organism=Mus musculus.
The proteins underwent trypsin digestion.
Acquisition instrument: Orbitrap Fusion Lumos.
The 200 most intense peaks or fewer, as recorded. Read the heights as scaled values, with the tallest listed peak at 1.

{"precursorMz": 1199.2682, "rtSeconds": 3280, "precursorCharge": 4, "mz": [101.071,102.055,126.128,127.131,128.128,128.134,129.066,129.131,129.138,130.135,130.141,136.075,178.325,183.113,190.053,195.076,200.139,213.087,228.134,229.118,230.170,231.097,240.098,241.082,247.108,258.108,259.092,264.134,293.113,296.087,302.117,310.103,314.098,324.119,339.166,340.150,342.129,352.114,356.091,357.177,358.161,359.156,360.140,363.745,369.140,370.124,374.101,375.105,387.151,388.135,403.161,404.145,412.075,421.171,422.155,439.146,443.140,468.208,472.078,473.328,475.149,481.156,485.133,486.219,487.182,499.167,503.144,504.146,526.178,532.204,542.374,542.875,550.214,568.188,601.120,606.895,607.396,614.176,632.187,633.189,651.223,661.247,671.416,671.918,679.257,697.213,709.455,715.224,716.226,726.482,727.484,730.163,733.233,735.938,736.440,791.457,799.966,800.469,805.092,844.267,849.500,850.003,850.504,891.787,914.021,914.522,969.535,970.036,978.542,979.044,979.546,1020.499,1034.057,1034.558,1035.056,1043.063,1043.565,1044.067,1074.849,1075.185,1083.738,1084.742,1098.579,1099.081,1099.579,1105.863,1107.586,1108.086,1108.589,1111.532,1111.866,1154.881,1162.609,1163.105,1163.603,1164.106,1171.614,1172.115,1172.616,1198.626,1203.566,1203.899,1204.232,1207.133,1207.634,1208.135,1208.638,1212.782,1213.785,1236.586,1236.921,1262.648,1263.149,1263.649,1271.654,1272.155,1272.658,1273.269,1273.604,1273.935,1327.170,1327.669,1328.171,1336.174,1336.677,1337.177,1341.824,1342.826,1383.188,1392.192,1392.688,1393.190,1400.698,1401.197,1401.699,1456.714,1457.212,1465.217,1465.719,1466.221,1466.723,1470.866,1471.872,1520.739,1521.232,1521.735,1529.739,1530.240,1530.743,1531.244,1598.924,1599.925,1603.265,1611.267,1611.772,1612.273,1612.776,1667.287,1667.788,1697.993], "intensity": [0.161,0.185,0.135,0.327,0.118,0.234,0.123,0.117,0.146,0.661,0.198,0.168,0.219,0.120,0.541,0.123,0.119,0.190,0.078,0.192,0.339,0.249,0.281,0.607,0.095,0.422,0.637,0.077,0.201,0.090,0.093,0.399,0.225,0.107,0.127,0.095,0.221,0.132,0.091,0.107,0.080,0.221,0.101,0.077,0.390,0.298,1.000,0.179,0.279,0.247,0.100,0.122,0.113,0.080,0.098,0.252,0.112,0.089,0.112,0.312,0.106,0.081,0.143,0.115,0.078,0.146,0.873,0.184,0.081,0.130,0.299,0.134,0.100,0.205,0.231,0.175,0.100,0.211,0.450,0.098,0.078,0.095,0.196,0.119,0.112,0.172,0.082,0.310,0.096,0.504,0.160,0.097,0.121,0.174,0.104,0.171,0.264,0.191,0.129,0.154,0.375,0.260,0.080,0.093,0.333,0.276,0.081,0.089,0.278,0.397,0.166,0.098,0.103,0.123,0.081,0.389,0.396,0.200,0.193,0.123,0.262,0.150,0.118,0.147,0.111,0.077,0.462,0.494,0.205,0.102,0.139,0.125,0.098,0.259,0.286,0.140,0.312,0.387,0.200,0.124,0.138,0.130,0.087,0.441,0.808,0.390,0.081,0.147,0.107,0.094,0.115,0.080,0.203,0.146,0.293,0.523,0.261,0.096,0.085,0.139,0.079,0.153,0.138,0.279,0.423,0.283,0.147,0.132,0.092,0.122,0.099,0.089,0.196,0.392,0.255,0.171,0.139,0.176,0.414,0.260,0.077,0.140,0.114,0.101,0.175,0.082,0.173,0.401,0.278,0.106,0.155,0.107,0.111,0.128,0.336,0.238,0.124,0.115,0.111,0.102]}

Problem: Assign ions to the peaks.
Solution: 473.328 y2, 726.482 y4, 363.745 y4(2+), 1083.738 y5, 542.374 y5(2+), 1212.782 y6, 606.895 y6(2+), 1341.824 y7, 671.416 y7(2+), 1470.866 y8, 735.938 y8(2+), 1598.924 y9, 799.966 y9(2+), 1697.993 y10, 849.500 y10(2+), 914.021 y11(2+), 978.542 y12(2+), 1043.063 y13(2+), 1107.586 y14(2+), 1171.614 y15(2+), 1207.133 y16(2+), 805.092 y16(3+), 1271.654 y17(2+), 1336.174 y18(2+), 1400.698 y19(2+), 1465.217 y20(2+), 1529.739 y21(2+), 1611.267 y22(2+), 190.053 b1, 472.078 b3, 601.120 b4, 730.163 b5, 709.455 y4-17, 791.457 y9-17(2+), 969.535 y12-18(2+), 1034.057 y13-18(2+), 1098.579 y14-18(2+), 1162.609 y15-18(2+), 1163.105 y15-17(2+), 1262.648 y17-18(2+), 1263.149 y17-17(2+), 1327.170 y18-18(2+), 1327.669 y18-17(2+), 1392.192 y19-17(2+), 1456.714 y20-17(2+), 1520.739 y21-18(2+), 374.101 b3-98, 503.144 b4-98, 632.187 b5-98, 733.233 b6-98, 200.139 internal QV-28, 213.087 internal ET-18, 228.134 internal QV, 229.118 internal VE, 231.097 internal ET, 240.098 internal EQ-18, 241.082 internal EE-18, 258.108 internal EQ, 259.092 internal EE, 293.113 internal YE, 339.166 internal EQV-18, 340.150 internal VEE-18, 342.129 internal EET-18, 357.177 internal EQV, 358.161 internal VEE, 359.156 internal TEQ, 360.140 internal EET, 369.140 internal EEQ-18, 370.124 internal EEE-18, 387.151 internal EEQ, 388.135 internal EEE, 403.161 internal EQY-18, 404.145 internal YEE-18, 412.075 internal S(+79.97)DE, 421.171 internal EQY, 422.155 internal YEE, 486.219 internal EQVE, 550.214 internal EEQY, 101.071 imm. Q, 102.055 imm. E, 136.075 imm. Y, 230.170 cleaved tag, 126.128 tag reporter, 127.131 tag reporter, 128.128 tag reporter, 128.134 tag reporter, 129.131 tag reporter, 129.138 tag reporter, 130.135 tag reporter, 130.141 tag reporter, 375.105 b3-98 isotope, 504.146 b4-98 isotope, 542.875 y5(2+) isotope, 607.396 y6(2+) isotope, 633.189 b5-98 isotope, 671.918 y7(2+) isotope, 727.484 y4 isotope, 736.440 y8(2+) isotope, 800.469 y9(2+) isotope, 850.003 y10(2+) isotope, 850.504 y10(2+) 2nd isotope, 914.522 y11(2+) isotope, 970.036 y12-18(2+) isotope, 979.044 y12(2+) isotope, 979.546 y12(2+) 2nd isotope, 1034.558 y13-18(2+) isotope, 1035.056 y13-18(2+) 2nd isotope, 1043.565 y13(2+) isotope, 1044.067 y13(2+) 2nd isotope, 1084.742 y5 isotope, 1099.081 y14-18(2+) isotope, 1099.579 y14-18(2+) 2nd isotope, 1108.086 y14(2+) isotope, 1108.589 y14(2+) 2nd isotope, 1163.603 y15-17(2+) isotope, 1164.106 y15-17(2+) 2nd isotope, 1172.115 y15(2+) isotope, 1172.616 y15(2+) 2nd isotope, 1207.634 y16(2+) isotope, 1208.135 y16(2+) 2nd isotope, 1208.638 y16(2+) 3rd isotope, 1213.785 y6 isotope, 1263.649 y17-17(2+) isotope, 1272.155 y17(2+) isotope, 1272.658 y17(2+) 2nd isotope, 1328.171 y18-17(2+) isotope, 1336.677 y18(2+) isotope, 1337.177 y18(2+) 2nd isotope, 1342.826 y7 isotope, 1392.688 y19-17(2+) isotope, 1393.190 y19-17(2+) 2nd isotope, 1401.197 y19(2+) isotope, 1401.699 y19(2+) 2nd isotope, 1457.212 y20-17(2+) isotope, 1465.719 y20(2+) isotope, 1466.221 y20(2+) 2nd isotope, 1466.723 y20(2+) 3rd isotope, 1471.872 y8 isotope, 1521.232 y21-18(2+) isotope, 1521.735 y21-18(2+) 2nd isotope, 1530.240 y21(2+) isotope, 1530.743 y21(2+) 2nd isotope, 1531.244 y21(2+) 3rd isotope, 1599.925 y9 isotope, 1611.772 y22(2+) isotope, 1612.273 y22(2+) 2nd isotope, 1612.776 y22(2+) 3rd isotope

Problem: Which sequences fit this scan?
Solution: {"(+42.01)-M(+15.99)S(+79.97)DEETEQVEEQYEEEEEAQEEEEVQEEEK(+229.16)PRPK(+229.16)": 0.99}

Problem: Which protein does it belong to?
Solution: Isoform B2e17 of Troponin T, fast skeletal muscle (Tnnt3, Q9QZ47-8), residues 1 to 34.

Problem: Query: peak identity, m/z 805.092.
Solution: The peak at m/z 805.092 is the ion y16(3+), which here means the last 16 residues (AQEEEEVQEEEKPRPK), charge 3+.